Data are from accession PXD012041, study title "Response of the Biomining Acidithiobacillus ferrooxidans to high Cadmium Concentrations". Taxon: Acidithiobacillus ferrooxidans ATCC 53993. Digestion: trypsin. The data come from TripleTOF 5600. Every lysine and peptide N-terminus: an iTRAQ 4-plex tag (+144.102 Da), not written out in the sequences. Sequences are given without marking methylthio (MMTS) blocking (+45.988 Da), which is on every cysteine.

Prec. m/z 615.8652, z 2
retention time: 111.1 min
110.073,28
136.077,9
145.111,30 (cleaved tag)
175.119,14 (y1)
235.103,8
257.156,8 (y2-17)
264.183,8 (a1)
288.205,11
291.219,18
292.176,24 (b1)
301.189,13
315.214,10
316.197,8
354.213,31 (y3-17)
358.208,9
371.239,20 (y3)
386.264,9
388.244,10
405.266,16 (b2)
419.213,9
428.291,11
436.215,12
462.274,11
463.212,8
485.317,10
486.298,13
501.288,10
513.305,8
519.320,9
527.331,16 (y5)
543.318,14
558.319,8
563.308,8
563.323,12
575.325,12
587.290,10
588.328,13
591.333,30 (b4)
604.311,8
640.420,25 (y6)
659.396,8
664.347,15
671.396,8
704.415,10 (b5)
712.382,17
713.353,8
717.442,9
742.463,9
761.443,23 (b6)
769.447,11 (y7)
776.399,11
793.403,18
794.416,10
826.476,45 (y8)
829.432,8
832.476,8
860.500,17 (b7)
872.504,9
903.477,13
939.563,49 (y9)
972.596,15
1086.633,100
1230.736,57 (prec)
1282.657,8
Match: FLGELGVPVR, 99%
Modified residues: only the fixed ones
Elemental formula: C55[13C]3H95N14[15N]O14
Calculated monoisotopic mass: 1229.7254 Da
Explained intensity: 42%
Bond coverage: 8 of 9
From protein: Ribonuclease R (vacB, B7JBZ2)
Location: 508-517
Species: Acidithiobacillus ferrooxidans
Measured neutral mass: 1229.716 Da
Order taken from the database: P8-V9